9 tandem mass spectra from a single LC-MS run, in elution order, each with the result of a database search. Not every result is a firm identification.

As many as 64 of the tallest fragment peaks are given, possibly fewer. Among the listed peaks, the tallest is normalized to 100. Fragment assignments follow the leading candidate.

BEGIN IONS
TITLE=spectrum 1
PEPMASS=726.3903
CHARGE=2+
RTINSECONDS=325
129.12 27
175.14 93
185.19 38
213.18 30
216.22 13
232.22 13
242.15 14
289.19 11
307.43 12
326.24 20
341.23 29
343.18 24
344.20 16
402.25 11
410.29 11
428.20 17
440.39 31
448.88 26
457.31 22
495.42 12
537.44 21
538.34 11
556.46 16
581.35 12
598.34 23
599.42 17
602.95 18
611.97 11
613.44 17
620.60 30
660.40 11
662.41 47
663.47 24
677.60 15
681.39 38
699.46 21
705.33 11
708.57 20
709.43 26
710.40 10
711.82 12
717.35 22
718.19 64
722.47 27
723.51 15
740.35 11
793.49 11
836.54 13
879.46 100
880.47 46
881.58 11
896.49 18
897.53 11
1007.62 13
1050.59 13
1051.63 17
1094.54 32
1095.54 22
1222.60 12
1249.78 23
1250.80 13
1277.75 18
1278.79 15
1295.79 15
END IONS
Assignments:
m/z 879.46: y8-17
m/z 175.14: y1
m/z 880.47: y8-17 isotope
m/z 185.19: a2
m/z 1094.54: y10-17
m/z 213.18: b2
m/z 620.60: y11^2+
m/z 341.23: b3
m/z 448.88: y8^2+
m/z 343.18: y3
m/z 717.35: precursor-18^2+
m/z 1095.54: y10-17 isotope
m/z 457.31: y4
m/z 326.24: y3-17
m/z 896.49: y8
m/z 1277.75: b12
m/z 428.20: b4
m/z 613.44: y5
m/z 556.46: b5 or y10^2+
m/z 1278.79: b12 isotope
m/z 1222.60: y11-17
m/z 897.53: y8 isotope
m/z 410.29: b4-18
Interpretation: VLQSQPGERNPAR
Match confidence: 0.99
Close rivals: n/a
Error: +1.4 ppm; Explained intensity: 47%; Cleavages seen: 8 of 12

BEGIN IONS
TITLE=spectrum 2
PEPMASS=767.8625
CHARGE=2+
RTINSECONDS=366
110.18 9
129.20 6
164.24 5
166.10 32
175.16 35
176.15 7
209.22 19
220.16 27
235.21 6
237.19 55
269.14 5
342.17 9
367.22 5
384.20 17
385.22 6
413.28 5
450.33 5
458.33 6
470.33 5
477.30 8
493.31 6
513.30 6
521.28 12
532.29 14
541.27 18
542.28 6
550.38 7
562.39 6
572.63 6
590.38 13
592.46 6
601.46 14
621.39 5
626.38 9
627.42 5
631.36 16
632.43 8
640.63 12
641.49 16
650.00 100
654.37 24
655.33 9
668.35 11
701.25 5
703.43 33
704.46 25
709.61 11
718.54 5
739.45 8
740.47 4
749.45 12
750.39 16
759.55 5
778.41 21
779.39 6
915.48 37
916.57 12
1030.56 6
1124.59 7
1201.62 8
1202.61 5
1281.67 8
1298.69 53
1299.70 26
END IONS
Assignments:
m/z 650.00: y11^2+
m/z 237.19: b2
m/z 1298.69: y11
m/z 915.48: y7
m/z 175.16: y1
m/z 220.16: b2-17
m/z 1299.70: y11 isotope
m/z 778.41: y6
m/z 209.22: a2
m/z 631.36: y5
m/z 532.29: y4
m/z 601.46: y10^2+
m/z 916.57: y7 isotope
m/z 110.18: imm. H
m/z 632.43: y5 isotope
m/z 1281.67: y11-17
m/z 477.30: a5
m/z 1201.62: y10
m/z 739.45: b7-18
m/z 779.39: y6 isotope
m/z 1030.56: y8
m/z 458.33: y7^2+
m/z 718.54: y12^2+
m/z 1202.61: y10 isotope
Interpretation: VHPGNDHFVQNDR
Match confidence: 0.99
Close rivals: n/a
Error: +2.1 ppm; Explained intensity: 55%; Cleavages seen: 9 of 12

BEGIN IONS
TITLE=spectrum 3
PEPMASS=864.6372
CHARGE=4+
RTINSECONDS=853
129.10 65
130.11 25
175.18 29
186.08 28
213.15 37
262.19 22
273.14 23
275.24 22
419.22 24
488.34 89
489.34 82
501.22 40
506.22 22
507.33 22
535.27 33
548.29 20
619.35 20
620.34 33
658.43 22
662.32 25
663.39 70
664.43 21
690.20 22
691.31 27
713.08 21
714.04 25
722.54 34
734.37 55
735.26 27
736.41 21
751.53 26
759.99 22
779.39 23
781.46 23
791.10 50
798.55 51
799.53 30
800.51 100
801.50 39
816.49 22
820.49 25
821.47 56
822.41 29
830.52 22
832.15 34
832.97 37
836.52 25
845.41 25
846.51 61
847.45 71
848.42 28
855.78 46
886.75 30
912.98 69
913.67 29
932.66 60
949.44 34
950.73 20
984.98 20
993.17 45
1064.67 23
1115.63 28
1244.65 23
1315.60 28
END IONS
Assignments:
m/z 663.39: y7
m/z 912.98: y18^2+
m/z 932.66: y27^3+
m/z 821.47: y9
m/z 734.37: y8
m/z 791.10: y16^2+
m/z 993.17: y19^2+
m/z 722.54: y15^2+
m/z 949.44: y10
m/z 535.27: y5
m/z 886.75: y26^3+
m/z 822.41: y9 isotope
m/z 175.18: y1
m/z 1315.60: y14
m/z 735.26: y8 isotope
m/z 836.52: b23^3+
m/z 662.32: y19^3+
m/z 658.43: y14^2+
m/z 816.49: b15^2+
m/z 664.43: y7 isotope
m/z 548.29: b5
Interpretation: (ac)-STSDDIHNTTATGKC(cam)PFHQGGHDQSAGAGTTTR
Match confidence: 0.98
Close rivals: n/a
Error: +0.1 ppm; Explained intensity: 35%; Cleavages seen: 14 of 32

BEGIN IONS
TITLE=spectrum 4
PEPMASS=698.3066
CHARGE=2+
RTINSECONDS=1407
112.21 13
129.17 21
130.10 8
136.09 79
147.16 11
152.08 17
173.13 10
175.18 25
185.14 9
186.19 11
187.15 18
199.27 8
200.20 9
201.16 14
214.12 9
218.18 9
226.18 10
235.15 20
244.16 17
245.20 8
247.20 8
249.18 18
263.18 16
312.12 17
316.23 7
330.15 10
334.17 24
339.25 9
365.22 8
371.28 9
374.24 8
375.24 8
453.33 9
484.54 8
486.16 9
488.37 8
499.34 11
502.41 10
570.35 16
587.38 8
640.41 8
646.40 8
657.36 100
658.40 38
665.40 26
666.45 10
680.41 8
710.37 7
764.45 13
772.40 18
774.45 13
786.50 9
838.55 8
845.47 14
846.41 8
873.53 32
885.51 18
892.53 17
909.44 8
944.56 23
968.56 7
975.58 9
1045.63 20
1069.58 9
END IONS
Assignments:
m/z 657.36: y6
m/z 658.40: y6 isotope
m/z 175.18: y1
m/z 235.15: a2
m/z 885.51: y8
m/z 772.40: y7
m/z 263.18: b2
m/z 375.24: y3
m/z 640.41: y6-17
Interpretation: MMTM(ox)LDPANAER
Match confidence: 0.95
Close rivals: n/a
Error: -0.4 ppm; Explained intensity: 26%; Cleavages seen: 6 of 11

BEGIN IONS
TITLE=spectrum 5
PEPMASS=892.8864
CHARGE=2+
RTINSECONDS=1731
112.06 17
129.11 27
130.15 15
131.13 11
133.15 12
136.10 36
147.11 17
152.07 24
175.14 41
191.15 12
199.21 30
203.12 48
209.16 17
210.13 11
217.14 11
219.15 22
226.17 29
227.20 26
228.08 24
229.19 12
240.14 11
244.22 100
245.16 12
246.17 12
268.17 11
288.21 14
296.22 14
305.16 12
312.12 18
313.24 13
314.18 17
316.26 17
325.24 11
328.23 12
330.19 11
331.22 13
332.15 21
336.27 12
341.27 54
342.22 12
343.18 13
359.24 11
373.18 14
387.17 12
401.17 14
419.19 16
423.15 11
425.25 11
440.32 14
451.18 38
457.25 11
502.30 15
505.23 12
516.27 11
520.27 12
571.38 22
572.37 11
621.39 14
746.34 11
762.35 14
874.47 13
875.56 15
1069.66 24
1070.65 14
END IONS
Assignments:
m/z 244.22: y2
m/z 203.12: b2
m/z 175.14: a2
m/z 226.17: y2-18
m/z 129.11: y1-18
m/z 571.38: y5
m/z 147.11: y1
m/z 316.26: b3
m/z 762.35: b7-18
m/z 440.32: y4-17
m/z 288.21: a3
m/z 343.18: y3
m/z 505.23: a5
m/z 457.25: y4
m/z 325.24: y3-18
Interpretation: MAIC(cam)GSC(cam)GM(ox)MVNNVPK
Match confidence: 0.45
Close rivals: MAIC(cam)GSC(cam)GMM(ox)VNNVPK (confidence 0.40)

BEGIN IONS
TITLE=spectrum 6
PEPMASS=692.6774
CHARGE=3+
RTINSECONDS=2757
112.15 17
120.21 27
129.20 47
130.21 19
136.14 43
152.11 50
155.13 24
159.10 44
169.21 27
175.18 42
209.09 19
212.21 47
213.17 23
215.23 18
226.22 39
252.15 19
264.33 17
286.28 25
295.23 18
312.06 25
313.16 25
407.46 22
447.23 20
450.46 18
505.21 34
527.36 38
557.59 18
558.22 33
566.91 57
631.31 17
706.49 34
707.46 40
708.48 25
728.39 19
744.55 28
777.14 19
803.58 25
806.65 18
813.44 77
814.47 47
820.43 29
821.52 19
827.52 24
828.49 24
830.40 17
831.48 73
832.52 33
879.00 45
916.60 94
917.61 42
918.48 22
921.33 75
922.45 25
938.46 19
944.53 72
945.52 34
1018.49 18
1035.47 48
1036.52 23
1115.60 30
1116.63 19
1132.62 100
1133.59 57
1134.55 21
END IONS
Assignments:
m/z 1132.62: y9
m/z 813.44: b7-18 or y14-18^2+
m/z 921.33: y7
m/z 831.48: b7
m/z 944.53: b8
m/z 566.91: y9^2+
m/z 1133.59: y9 isotope
m/z 1035.47: y8
m/z 159.10: imm. W
m/z 175.18: y1
m/z 945.52: b8 isotope
m/z 505.21: y4
m/z 832.52: b7 isotope
m/z 820.43: y6
m/z 744.55: b6
m/z 120.21: imm. F
m/z 922.45: y7 isotope
m/z 1036.52: y8 isotope
m/z 821.52: y6 isotope
m/z 631.31: b5
Interpretation: ERFPTLSLPNTEWNSER
Match confidence: 0.99
Close rivals: n/a
Error: +1.5 ppm; Explained intensity: 42%; Cleavages seen: 9 of 16

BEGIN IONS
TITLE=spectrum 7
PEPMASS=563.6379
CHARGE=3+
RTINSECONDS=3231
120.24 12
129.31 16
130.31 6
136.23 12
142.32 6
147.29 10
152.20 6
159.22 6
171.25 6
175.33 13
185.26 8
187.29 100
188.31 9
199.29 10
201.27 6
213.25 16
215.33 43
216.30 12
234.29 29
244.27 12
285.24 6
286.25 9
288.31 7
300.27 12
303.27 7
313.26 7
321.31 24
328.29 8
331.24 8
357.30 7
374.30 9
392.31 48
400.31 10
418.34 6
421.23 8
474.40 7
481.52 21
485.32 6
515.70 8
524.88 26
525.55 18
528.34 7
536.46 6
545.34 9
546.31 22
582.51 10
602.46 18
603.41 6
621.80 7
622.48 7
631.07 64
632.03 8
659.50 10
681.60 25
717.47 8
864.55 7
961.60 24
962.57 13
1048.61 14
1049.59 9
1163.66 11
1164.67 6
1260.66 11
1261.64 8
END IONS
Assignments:
m/z 187.29: a2
m/z 631.07: y10^2+
m/z 215.33: b2 or b4^2+
m/z 524.88: y8^2+
m/z 681.60: y11^2+
m/z 961.60: y7
m/z 321.31: y7^3+ or b6^2+
m/z 481.52: y7^2+
m/z 602.46: y4
m/z 1048.61: y8
m/z 175.33: y1
m/z 962.57: y7 isotope
m/z 120.24: imm. F
m/z 300.27: a3
m/z 1260.66: y10
m/z 1163.66: y9
m/z 582.51: y9^2+
m/z 1049.59: y8 isotope
m/z 328.29: b3
m/z 1261.64: y10 isotope
m/z 717.47: y5
m/z 474.40: y3
m/z 864.55: y6
m/z 288.31: y2
m/z 1164.67: y9 isotope
m/z 603.41: y4 isotope
m/z 159.22: imm. W
Interpretation: TLITPDSPFDKWLR
Match confidence: 0.99
Close rivals: n/a
Error: -0.9 ppm; Explained intensity: 57%; Cleavages seen: 11 of 13

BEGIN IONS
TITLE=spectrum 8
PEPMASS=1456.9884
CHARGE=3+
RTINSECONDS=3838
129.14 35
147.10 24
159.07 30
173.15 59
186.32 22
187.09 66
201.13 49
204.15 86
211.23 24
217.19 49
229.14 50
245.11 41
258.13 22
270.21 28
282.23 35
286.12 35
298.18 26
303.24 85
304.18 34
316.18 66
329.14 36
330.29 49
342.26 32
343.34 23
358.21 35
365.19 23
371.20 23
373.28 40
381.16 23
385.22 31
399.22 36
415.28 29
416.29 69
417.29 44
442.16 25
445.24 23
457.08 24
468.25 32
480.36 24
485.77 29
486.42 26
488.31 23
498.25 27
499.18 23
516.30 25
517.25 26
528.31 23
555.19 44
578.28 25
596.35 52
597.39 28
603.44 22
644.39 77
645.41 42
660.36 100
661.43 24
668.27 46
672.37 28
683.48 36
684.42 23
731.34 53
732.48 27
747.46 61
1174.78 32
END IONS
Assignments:
m/z 204.15: y2
m/z 303.24: y3
m/z 644.39: y6
m/z 416.29: y4
m/z 187.09: b2
m/z 731.34: y7
m/z 645.41: y6 isotope
m/z 282.23: b3-18
m/z 129.14: y1-18
m/z 159.07: a2
m/z 415.28: b4
m/z 672.37: b7-18
m/z 498.25: b5-18
m/z 732.48: y7 isotope
m/z 516.30: b5
m/z 147.10: y1
m/z 488.31: a5
Interpretation: VSIDTSSLQYENDDLM(ox)RPDFNNDDYAIAC(cam)C(cam)VSPMIVGK
Match confidence: 0.80
Close rivals: VSIDTSSLQYENDDLMRPDFNNDDYAIAC(cam)C(cam)VSPM(ox)IVGK (confidence 0.10)

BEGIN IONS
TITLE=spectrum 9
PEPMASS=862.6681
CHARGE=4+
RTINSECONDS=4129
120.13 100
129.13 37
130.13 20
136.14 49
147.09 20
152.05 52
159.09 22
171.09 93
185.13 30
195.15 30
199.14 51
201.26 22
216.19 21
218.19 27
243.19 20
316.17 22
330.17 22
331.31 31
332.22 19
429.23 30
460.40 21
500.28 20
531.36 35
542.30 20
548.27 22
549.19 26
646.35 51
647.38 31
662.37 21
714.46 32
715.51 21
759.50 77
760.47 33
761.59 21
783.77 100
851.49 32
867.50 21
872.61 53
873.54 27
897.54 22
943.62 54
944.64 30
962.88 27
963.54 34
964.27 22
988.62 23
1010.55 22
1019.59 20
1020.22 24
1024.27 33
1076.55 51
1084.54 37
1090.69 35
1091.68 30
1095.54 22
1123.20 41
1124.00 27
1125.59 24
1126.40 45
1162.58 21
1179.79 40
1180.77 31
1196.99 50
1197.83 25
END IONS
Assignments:
m/z 120.13: imm. F
m/z 171.09: a2
m/z 759.50: y7
m/z 943.62: y9
m/z 872.61: y8
m/z 199.14: b2
m/z 646.35: y6
m/z 1123.20: b20^2+
m/z 1179.79: b21^2+
m/z 129.13: y1-18
m/z 531.36: y5
m/z 1090.69: y10
m/z 760.47: y7 isotope
m/z 331.31: y3
m/z 1091.68: y10 isotope
m/z 944.64: y9 isotope
m/z 873.54: y8 isotope
m/z 218.19: y2
m/z 548.27: b10^2+
m/z 1095.54: b10
m/z 201.26: y2-17
m/z 662.37: b12^2+
m/z 460.40: y4
m/z 147.09: y1
Interpretation: TPPEERDQAAIDASC(cam)KEC(cam)DALFALLDAELAK
Match confidence: 0.99
Close rivals: n/a
Error: +2.9 ppm; Explained intensity: 45%; Cleavages seen: 14 of 30

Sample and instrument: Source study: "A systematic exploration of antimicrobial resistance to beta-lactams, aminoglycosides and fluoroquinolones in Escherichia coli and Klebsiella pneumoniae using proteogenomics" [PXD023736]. Organism of origin: Escherichia coli. Overnight Mueller-Hinton II broth cultures pelleted; lysis in deoxycholate buffer with heat and sonication, reduction, alkylation, acetone precipitation, trypsin digestion; nano-LC C18 90-min gradient, Orbitrap Fusion Lumos DDA, HCD with ion trap MS/MS. Recorded for this sample: material: cell pellet; medium: Mueller-Hinton II broth; time: overnight culture. The protease here was trypsin. The measurements used Orbitrap Fusion Lumos as the mass spectrometer and HCD for fragmentation. Fragment tolerance: 0.5 m/z.